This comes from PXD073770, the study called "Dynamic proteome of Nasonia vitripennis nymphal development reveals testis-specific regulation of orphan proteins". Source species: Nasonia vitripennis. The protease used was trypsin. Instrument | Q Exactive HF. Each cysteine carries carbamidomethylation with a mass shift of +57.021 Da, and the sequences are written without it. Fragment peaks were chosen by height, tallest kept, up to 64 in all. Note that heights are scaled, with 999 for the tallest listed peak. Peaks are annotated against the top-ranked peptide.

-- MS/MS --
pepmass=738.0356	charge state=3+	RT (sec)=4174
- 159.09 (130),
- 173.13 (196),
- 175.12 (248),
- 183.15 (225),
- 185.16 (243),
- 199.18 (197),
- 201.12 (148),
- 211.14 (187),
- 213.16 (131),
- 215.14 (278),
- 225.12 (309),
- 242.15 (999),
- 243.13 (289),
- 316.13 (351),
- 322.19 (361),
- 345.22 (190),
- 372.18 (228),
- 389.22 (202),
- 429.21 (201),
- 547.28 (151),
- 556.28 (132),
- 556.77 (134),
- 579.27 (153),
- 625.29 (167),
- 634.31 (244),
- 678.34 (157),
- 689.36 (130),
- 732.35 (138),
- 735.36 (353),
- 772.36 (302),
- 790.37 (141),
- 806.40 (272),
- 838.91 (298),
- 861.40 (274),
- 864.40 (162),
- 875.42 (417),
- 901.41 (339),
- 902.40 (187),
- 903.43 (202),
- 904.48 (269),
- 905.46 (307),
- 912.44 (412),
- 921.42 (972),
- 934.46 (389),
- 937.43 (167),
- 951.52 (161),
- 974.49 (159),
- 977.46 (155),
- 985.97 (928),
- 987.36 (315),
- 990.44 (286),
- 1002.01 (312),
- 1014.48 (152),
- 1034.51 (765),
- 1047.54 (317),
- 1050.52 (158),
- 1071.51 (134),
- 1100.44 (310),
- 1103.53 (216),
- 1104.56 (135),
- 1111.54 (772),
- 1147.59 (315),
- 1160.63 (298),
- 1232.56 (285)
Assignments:
175.12 y1
345.22 y3
547.28 y5
634.31 y6
735.36 y7
864.40 y8
921.42 y9
1034.51 y10
1147.59 y11
838.91 y16(2+)
912.44 y17(2+)
985.97 y18(2+)
242.15 b2
389.22 b3
977.46 y18-NH3(2+)
225.12 b2-NH3
Candidate: LQFFGDNDKILGETSSDVAR (prob. 99%)
Modifications: none | Calculated mass: 2211.0808 Da | Precursor error: +1.9 ppm | Intensity explained: 37% | Protein: Bifunctional glutamate/proline--tRNA ligase (A0A7M7QFY7) | Position in protein: 46-65 | Organism: Nasonia vitripennis
Probable co-eluting peptide: WELLQQVDTSTR (2+), giving b2 316.13, b3 429.21, y5 579.27, y6 678.34, y7 806.40, y8 934.46, y9 1047.54, y10 1160.63